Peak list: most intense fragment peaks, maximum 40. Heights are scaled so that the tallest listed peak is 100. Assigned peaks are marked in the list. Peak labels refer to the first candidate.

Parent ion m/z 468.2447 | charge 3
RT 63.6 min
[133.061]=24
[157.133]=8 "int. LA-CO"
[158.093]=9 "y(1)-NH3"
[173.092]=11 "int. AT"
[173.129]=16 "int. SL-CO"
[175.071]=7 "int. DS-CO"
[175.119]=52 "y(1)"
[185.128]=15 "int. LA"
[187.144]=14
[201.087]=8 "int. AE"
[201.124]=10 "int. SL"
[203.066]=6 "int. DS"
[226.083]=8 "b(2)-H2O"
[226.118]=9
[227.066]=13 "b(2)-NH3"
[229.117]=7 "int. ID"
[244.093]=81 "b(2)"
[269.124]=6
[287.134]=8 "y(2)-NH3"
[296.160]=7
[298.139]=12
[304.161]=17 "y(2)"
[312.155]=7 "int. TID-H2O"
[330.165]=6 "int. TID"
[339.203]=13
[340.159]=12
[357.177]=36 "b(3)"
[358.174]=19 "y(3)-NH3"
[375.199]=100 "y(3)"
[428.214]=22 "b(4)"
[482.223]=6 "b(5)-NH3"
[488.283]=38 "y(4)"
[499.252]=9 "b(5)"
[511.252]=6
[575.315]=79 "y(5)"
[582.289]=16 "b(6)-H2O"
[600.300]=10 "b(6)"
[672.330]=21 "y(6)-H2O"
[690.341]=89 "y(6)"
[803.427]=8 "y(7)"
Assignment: DQLAATIDSLAER, probability 99%
Molecular formula: C58H99N17O23 | Precursor mass error: +1.6 ppm | Explained intensity: 88% | Cleavages seen: 11 of 12 | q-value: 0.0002 | Protein's organism: Mycobacterium tuberculosis | Observed mass: 1401.712 Da | Order not shown by the fragments: D1-Q2

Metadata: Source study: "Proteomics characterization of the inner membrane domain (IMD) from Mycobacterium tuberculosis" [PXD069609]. Material from Mycobacterium tuberculosis TBR27 was analysed. The digestion used trypsin. Analysis was carried out on Q Exactive.